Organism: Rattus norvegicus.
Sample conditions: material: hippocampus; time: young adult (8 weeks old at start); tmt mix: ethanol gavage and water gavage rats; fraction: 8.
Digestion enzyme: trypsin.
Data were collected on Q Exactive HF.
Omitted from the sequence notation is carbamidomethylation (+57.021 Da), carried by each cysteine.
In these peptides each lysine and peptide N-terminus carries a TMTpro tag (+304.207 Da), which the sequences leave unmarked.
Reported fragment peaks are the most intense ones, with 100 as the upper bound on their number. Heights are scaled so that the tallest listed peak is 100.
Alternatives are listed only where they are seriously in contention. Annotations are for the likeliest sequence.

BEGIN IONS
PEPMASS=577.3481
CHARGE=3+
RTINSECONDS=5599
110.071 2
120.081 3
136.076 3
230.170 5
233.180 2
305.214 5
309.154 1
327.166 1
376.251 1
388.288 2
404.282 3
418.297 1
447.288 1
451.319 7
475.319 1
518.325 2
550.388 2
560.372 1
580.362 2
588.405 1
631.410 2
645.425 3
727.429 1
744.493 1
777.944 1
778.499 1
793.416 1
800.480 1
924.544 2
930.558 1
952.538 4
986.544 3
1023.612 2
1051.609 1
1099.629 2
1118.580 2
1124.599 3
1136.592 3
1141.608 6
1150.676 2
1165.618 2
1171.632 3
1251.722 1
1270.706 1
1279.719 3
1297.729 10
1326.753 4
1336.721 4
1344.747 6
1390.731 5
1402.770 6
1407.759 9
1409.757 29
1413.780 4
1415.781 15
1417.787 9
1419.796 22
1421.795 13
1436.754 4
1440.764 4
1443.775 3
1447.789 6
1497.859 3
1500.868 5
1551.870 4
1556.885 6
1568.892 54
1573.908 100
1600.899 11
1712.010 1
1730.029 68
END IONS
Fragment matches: 451.32: y1+ +K, 580.36: y2+ +E, 778.50: y4+ +VV, 986.54: y6+ +GE[Cation:Na], 1099.63: y7+ +L, 1326.75: y9+ +NI, 404.28: b1+ +V, 518.33: b2+ +N, 631.41: b3+ +I, 744.49: b4+ +L, 952.54: b6+ +GE[Cation:Na], 1051.61: b7+ +V, 1150.68: b8+ +V, 1279.72: b9+ +E, 924.54: a6+, 1023.61: a7+, 1251.72: a9+, 1730.03: prec+, 305.21: cleaved tag
Best hit: VNILGEVVEK with a sodium ion in place of a proton (+21.982 Da); the site is not settled (tentative, 40%)
Measured neutral mass: 1729.022 Da